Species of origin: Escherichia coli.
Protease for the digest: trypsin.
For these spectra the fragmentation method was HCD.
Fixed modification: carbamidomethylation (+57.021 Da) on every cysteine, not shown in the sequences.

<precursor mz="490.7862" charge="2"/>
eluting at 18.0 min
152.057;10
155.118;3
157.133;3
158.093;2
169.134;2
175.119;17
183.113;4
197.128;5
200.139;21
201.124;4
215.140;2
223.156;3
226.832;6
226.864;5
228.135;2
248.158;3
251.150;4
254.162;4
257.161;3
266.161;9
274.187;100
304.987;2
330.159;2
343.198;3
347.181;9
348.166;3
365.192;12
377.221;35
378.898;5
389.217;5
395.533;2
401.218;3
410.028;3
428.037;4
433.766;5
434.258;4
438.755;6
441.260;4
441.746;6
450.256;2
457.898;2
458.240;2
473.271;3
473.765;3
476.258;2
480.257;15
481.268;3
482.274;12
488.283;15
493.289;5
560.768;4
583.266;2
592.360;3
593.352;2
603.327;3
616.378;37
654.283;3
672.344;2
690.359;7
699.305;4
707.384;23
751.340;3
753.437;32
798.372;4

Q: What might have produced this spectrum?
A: NLHKVDVR, 99%

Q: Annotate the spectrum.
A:
mz,ion
274.187,y2
616.378,y5
377.221,y6 2+
753.437,y6
707.384,b6
200.139,a2
175.119,y1
488.283,y4
480.257,internal-HKVD
482.274,precursor-NH3 2+
365.192,b3
266.161,internal-HK
347.181,b3-H2O
690.359,b6-NH3
493.289,b4
389.217,y3
433.766,y7 2+
251.150,internal-LH
348.166,b3-NH3
592.360,b5
223.156,internal-LH-CO
257.161,y2-NH3
343.198,internal-KVD
158.093,y1-NH3
476.258,b4-NH3
228.135,b2

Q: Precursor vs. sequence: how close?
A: That is an error of +1.6 ppm, since the calculated m/z is 490.7854.

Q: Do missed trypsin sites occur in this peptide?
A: 1 skipped, after K4.